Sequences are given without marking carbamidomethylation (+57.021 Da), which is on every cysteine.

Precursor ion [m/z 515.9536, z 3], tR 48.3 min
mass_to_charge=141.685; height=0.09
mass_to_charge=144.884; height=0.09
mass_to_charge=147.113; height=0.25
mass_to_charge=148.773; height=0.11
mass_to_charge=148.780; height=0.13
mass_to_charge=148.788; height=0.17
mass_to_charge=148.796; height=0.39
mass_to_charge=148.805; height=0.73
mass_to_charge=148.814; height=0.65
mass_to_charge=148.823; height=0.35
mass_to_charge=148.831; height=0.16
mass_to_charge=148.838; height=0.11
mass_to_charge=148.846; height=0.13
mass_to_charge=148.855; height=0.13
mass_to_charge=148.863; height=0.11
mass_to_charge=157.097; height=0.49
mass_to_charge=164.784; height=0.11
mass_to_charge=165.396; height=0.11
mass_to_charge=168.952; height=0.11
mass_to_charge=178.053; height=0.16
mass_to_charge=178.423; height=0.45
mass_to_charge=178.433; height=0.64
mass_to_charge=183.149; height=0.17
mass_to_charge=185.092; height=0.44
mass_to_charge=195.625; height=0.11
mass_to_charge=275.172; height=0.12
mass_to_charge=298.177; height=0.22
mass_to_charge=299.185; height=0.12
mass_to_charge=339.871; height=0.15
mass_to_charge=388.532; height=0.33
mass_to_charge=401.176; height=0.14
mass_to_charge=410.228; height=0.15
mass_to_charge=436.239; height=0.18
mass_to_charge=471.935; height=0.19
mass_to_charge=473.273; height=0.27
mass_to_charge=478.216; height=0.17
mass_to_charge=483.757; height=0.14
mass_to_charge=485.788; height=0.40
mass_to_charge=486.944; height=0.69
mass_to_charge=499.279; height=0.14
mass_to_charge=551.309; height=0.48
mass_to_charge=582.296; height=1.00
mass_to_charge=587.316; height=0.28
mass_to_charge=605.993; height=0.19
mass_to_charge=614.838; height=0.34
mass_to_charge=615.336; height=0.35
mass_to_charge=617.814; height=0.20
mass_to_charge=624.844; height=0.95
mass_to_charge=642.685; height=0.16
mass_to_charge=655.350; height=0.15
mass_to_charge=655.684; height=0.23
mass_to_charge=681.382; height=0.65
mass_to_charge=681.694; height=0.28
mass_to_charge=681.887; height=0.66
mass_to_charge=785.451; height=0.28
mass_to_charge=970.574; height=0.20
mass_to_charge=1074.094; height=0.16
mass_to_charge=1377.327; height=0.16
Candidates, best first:
1. SPLFMGKVVNPTQK (prob. 99%)
Formula: C70H116N18O19S
Precursor error: +0.3 ppm
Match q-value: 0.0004
Protein: Alpha-1-antitrypsin (SERPINA1, P01009)
Protein's organism: Homo sapiens
Observed mass: 1544.839 Da
Order not shown by the fragments: G6-K7, P11-T12
Marked peaks: 147.113: y1, 157.097: a2, 185.092: b2, 275.172: y2, 298.177: b3, 473.273: y4, 485.788: y9^2+, 486.944: y13^3+, 551.309: y10^2+, 587.316: y5, 624.844: y11^2+, 681.382: y12^2+, 681.887: y12^2+ isotope, 785.451: y7, 970.574: y9

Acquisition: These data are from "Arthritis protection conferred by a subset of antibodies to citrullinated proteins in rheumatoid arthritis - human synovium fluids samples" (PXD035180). Biological source: Homo sapiens. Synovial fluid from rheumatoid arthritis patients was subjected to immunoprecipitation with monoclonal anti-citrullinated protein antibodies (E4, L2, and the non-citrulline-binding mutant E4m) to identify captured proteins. Sample conditions: material: synovial fluid, immunoprecipitated; clinical group: rheumatoid arthritis. Proteins were subjected to digestion with trypsin. Note that the data were acquired on Orbitrap Fusion Lumos with HCD fragmentation.